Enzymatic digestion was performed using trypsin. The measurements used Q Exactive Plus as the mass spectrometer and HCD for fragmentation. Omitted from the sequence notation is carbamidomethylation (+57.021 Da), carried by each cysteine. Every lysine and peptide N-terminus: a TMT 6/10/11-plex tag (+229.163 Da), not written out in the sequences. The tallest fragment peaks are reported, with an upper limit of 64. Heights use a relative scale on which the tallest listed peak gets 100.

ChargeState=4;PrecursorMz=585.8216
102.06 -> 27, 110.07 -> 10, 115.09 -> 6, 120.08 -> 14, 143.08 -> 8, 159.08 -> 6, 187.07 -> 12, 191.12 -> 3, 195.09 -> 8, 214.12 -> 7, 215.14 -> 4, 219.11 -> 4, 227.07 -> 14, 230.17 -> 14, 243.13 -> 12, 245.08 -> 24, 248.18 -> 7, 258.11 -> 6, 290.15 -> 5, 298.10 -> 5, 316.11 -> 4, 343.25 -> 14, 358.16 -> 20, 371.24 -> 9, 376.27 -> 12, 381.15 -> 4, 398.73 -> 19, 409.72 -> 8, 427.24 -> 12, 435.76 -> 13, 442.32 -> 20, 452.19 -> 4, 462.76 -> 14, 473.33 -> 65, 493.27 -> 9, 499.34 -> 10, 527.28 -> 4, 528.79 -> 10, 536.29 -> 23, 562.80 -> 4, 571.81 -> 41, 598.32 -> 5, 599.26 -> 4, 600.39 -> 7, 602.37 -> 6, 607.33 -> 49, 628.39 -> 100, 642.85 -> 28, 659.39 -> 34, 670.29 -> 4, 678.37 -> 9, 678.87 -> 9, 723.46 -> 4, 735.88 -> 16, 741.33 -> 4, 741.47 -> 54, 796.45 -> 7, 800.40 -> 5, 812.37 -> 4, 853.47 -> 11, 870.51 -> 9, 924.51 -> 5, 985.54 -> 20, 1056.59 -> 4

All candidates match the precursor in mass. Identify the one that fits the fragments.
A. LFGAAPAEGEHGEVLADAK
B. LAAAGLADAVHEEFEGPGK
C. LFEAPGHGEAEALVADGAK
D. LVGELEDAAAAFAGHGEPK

D (LVGELEDAAAAFAGHGEPK). Looking at matched b and y ions, we get 2 for A, 2 for B, 2 for C and 25 for D.

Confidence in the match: 0.99
Matched peaks: {"y1": 376.27, "y2": 473.33, "y3": 602.37, "y4": 659.39, "y5": 796.45, "y5(2+)": 398.73, "y6": 853.47, "y6(2+)": 427.24, "y7": 924.51, "y7(2+)": 462.76, "y8(2+)": 536.29, "y9(2+)": 571.81, "y10(2+)": 607.33, "y11(2+)": 642.85, "y12(2+)": 678.37, "y13(2+)": 735.88, "y14(2+)": 800.40, "b1": 343.25, "b2": 442.32, "b3": 499.34, "b4": 628.39, "b5": 741.47, "b6": 870.51, "b7": 985.54, "b8": 1056.59, "y9-H2O(2+)": 562.80, "y10-H2O(2+)": 598.32, "b5-H2O": 723.46, "a4": 600.39, "int. AA-CO": 115.09, "int. AA": 143.08, "int. GE-CO": 159.08, "int. GE": 187.07, "int. AF-CO": 191.12, "int. GH": 195.09, "int. AAA": 214.12, "int. EL-CO": 215.14, "int. AF": 219.11, "int. ED-H2O": 227.07, "int. EL": 243.13, "int. ED": 245.08, "int. DAA": 258.11, "int. AAF": 290.15, "int. EDA-H2O": 298.10, "int. EDA": 316.11, "int. LED": 358.16, "int. GHGE": 381.15, "immonium E": 102.06, "immonium H": 110.07, "immonium F": 120.08, "cleaved tag": 230.17, "y12(2+) 13C": 678.87}